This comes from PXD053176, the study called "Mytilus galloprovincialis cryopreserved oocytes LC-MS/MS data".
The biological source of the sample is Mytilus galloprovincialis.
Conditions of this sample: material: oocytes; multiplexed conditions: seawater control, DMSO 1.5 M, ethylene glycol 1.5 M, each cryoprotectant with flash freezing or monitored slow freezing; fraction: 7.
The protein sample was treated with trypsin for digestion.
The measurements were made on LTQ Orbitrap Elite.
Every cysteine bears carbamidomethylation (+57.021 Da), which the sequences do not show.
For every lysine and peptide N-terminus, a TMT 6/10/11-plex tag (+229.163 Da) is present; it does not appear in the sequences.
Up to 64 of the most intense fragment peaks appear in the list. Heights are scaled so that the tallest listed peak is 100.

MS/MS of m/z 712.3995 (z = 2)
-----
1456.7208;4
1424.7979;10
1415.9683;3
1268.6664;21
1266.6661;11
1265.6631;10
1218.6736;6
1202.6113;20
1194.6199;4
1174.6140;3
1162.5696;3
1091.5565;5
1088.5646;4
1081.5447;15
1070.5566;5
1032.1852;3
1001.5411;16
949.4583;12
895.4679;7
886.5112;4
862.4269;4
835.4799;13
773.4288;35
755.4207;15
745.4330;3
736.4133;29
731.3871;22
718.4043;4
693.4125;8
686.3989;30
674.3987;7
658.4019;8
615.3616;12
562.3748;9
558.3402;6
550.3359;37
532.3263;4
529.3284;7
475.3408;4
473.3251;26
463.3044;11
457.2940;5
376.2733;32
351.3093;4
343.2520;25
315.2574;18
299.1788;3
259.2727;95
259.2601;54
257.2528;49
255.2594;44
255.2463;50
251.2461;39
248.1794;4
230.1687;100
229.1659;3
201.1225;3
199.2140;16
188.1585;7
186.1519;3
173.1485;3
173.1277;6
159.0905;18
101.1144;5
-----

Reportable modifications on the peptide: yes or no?
Negative.

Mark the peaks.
[(376.2733, "y(1)"), (475.3408, "y(2)"), (562.3748, "y(3)"), (693.4125, "y(4)"), (895.4679, "y(6)"), (1081.5447, "y(7)"), (343.2520, "b(1)"), (529.3284, "b(2)"), (731.3871, "b(4)"), (862.4269, "b(5)"), (949.4583, "b(6)"), (315.2574, "a(1)"), (159.0905, "imm. W"), (230.1687, "intact tag")]

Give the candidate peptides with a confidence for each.
LWSDMSVK (99%)
Another precursor seems to contribute: LNTGASIDSNVVWSSK, charge 3, m/z 712.72; its peaks: b(2) 457.2940, y(2) 463.3044, y(3) 550.3359, b(3) 558.3402, b(4) 615.3616, b(5) 686.3989, y(4) 736.4133, b(6) 773.4288, y(5) 835.4799, b(7) 886.5112, b(8) 1001.5411, b(9) 1088.5646, b(10) 1202.6113